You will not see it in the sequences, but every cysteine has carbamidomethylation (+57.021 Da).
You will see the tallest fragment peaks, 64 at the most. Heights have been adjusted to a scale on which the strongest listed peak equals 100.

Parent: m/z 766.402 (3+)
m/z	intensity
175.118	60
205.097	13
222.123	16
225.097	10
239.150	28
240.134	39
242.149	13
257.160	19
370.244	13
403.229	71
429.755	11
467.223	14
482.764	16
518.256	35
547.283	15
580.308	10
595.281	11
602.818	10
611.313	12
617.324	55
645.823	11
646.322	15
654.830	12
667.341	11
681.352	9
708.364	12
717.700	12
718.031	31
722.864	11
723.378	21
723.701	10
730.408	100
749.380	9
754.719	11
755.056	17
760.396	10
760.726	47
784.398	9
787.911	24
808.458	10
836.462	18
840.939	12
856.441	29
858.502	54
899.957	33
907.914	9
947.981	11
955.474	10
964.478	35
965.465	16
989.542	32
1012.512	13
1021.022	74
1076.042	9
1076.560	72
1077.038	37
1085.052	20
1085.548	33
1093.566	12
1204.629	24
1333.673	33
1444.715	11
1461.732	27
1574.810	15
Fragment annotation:
y6: 730.408
y17^2: 1021.022
y3: 403.229
y1: 175.118
y5: 617.324
y7: 858.502
prec-NH3^3: 760.726
b2-NH3: 240.134
y16^2: 964.478
y4: 518.256
y15^2: 899.957
y18^2+i: 1085.548
y11: 1333.673
y8: 989.542
y14^2: 856.441
b2-H2O: 239.150
y12: 1461.732
y13^2: 787.911
y10: 1204.629
b6: 723.378
y18^2: 1085.052
b2: 257.160
b7: 836.462
b8^2: 482.764
y13: 1574.810
b9^2: 547.283
b11-NH3^2: 646.322
internal LESH: 467.223
b3: 370.244
y17-NH3^2: 1012.512
internal QL: 242.149
b11^2: 654.830
b10^2: 611.313
b14^2: 840.939
b9: 1093.566
y7^2: 429.755
y12-NH3: 1444.715
y11^2: 667.341
b16^2: 947.981
b11-H2O^2: 645.823
y10^2: 602.818
internal SH: 225.097
prec-H2O^3: 760.396
y18^3: 723.701
y16-H2O^2: 955.474
b13^2: 784.398
y18-H2O^2: 1076.042
What it could be: {"KQLESHLQEQSMKLVDVER": "99%"}
Mods: none; Elemental formula: C97H165N29O33S; Monoisotopic mass: 2296.1845 Da; Share of listed intensity explained: 80%; Bond coverage: 17 of 18; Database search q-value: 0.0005; From protein: Non-muscle myosin II heavy chain (Q8SWQ7); Position in protein: 1256-1274; Order taken from the database: V17-E18

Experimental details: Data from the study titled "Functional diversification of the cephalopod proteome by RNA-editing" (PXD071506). Organisms in this study: Homo sapiens and Doryteuthis pealeii. The digestion used trypsin. Mass spectrometer: Orbitrap Exploris 480. Fragmentation method: HCD.